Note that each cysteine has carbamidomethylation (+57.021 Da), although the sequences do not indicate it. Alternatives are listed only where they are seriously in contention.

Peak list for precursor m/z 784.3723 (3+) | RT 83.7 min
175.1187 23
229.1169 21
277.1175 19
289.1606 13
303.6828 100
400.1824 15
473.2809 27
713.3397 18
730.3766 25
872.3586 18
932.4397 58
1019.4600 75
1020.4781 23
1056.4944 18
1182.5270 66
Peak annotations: [(175.1187, "y1"), (229.1169, "b2"), (289.1606, "y2"), (400.1824, "int. DGNI"), (473.2809, "y4"), (730.3766, "y6"), (872.3586, "b8"), (932.4397, "y8"), (1019.4600, "y9"), (1056.4944, "b10"), (1182.5270, "y10")]
Leading candidate: IDIDEDGNIAIYSSDQEAINR (99%)
Mods: none; Molecular formula: C98H155N27O40; Share of listed intensity explained: 69%; Bond coverage: 10 of 20; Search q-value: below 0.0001; Organism: Streptococcus mutans; Precursor neutral mass: 2350.095 Da

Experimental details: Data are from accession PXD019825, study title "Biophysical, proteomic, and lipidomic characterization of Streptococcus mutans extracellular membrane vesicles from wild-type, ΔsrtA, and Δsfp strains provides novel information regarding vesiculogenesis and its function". Material from Streptococcus mutans serotype C was analysed. Sample conditions: material: cytoplasmic membrane; medium: Terleckyj defined medium; genotype: wild type. Peptides were produced with trypsin as the protease. What were the spectra measured on? Q Exactive HF.